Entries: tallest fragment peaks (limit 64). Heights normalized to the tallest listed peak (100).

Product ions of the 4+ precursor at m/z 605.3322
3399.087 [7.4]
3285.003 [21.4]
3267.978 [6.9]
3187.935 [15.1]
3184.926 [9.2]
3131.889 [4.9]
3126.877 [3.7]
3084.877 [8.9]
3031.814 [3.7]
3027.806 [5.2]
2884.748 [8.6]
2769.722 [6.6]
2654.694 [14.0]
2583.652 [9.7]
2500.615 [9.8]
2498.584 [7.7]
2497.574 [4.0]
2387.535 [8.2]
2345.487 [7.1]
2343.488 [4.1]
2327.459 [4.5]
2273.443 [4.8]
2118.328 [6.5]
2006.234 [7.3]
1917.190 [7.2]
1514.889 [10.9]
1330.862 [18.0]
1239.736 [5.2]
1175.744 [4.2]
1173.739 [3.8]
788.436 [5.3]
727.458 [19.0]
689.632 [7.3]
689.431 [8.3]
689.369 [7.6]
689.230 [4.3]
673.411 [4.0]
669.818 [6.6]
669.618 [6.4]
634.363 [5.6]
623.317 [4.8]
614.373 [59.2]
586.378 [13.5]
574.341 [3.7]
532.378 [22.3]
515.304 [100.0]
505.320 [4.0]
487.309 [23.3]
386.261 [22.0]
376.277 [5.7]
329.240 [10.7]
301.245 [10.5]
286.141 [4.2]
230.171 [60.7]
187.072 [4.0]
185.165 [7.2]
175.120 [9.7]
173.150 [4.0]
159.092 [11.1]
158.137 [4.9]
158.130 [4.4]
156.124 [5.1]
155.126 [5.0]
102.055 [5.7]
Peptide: ISHGEVLEWQK[TMT6plex]TFEEK[TMT6plex]
Match confidence: probable
Molecular formula: C105[13C]8H174N24[15N]2O32
Calculated mass: 2417.2997 Da
Error: +0.0 ppm
Cleavages seen: 5 of 15
Species: Homo sapiens
Stretches of unproven order: I1-V6, L7-Q10, K11-F13
Marked peaks: 102.06 [imm E]; 159.09 [imm W]; 230.17 [cleaved tag]; 376.28 [y1]; 487.31 [y2-H2O]; 505.32 [y2]; 623.32 [b6]; 634.36 [y3]; 1239.74 [y6]

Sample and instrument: The material is from Homo sapiens. Recorded for this sample: strain: iPSC line with NKX2-1 GFP and SFTPC tdTomato reporters; material: iPSC-derived alveolar epithelial type 2 cells; genotype: doxycycline-inducible KRAS G12D in AAVS1; extract: whole proteome; tmt mix: doxycycline vs vehicle. For digestion, trypsin was used. MS instrument: Q Exactive HF-X. Multiply charged fragments may be listed at their singly charged m/z, since the data were charge-deconvoluted.